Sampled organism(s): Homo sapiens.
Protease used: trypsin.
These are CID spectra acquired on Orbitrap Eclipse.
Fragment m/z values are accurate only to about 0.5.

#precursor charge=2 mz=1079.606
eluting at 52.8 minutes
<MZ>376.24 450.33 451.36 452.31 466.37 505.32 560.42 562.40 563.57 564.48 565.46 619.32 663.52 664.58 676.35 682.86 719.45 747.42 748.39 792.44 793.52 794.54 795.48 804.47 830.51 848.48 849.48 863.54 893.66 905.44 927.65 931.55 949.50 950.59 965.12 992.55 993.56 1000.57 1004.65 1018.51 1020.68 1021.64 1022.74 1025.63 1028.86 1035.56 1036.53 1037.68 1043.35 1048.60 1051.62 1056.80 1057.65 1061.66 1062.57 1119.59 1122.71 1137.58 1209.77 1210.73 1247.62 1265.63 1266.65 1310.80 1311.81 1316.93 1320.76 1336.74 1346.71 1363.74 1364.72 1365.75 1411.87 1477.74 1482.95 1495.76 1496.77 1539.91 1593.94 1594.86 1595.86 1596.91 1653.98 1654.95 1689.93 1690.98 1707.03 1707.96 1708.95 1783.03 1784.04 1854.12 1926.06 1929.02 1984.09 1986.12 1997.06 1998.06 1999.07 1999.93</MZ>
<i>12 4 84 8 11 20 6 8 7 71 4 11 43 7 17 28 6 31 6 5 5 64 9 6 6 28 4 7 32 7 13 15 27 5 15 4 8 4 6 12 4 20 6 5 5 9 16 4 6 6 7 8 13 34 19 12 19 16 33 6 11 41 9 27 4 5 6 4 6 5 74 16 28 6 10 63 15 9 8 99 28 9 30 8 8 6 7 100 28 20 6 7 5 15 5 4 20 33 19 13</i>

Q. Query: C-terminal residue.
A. Residue: lysine (K).

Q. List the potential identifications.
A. [+304.2071]-AEGGGATTSTQVMVIK[+304.2071] - confident, 99%

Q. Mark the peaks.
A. 376.24: b1+, 451.36: y1+, 452.31: y1+ iso1, 505.32: b2+, 562.40: b3+, 564.48: y2+, 565.46: y2+ iso1, 619.32: b4+, 663.52: y3+, 664.58: y3+ iso1, 676.35: b5+, 719.45: a6+, 747.42: b6+, 748.39: b6+ iso1, 794.54: y4+, 795.48: y4+ iso1, 830.51: b7-H2O+, 848.48: b7+, 849.48: b7+ iso1, 893.66: y5+, 931.55: b8-H2O+, 949.50: b8+, 950.59: b8+ iso1, 1004.65: y6-NH3+, 1018.51: b9-H2O+, 1021.64: y6+, 1022.74: y6+ iso1, 1036.53: b9+, 1037.68: b9+ iso1, 1119.59: b10-H2O+, 1122.71: y7+, 1137.58: b10+, 1209.77: y8+, 1210.73: y8+ iso1, 1247.62: b11-H2O+, 1265.63: b11+, 1266.65: b11+ iso1, 1310.80: y9+, 1311.81: y9+ iso1, 1336.74: a12+, 1346.71: b12-H2O+, 1364.72: b12+, 1365.75: b12+ iso1, 1411.87: y10+, 1477.74: b13-H2O+, 1482.95: y11+, 1495.76: b13+, 1496.77: b13+ iso1, 1539.91: y12+, 1594.86: b14+, 1595.86: b14+ iso1, 1596.91: y13+, 1653.98: y14+, 1654.95: y14+ iso1, 1689.93: b15-H2O+, 1707.96: b15+, 1708.95: b15+ iso1, 1783.03: y15+, 1784.04: y15+ iso1

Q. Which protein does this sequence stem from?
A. Methyl-CpG-binding protein 2 (MECP2, P51608), residues 234 to 249.

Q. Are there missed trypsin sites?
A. There are none.

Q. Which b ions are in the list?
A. b1, b2, b3, b4, b5, b6, b7, b8, b9, b10, b11, b12, b13, b14 and b15.

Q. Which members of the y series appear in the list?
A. y1, y2, y3, y4, y5, y6, y7, y8, y9, y10, y11, y12, y13, y14 and y15.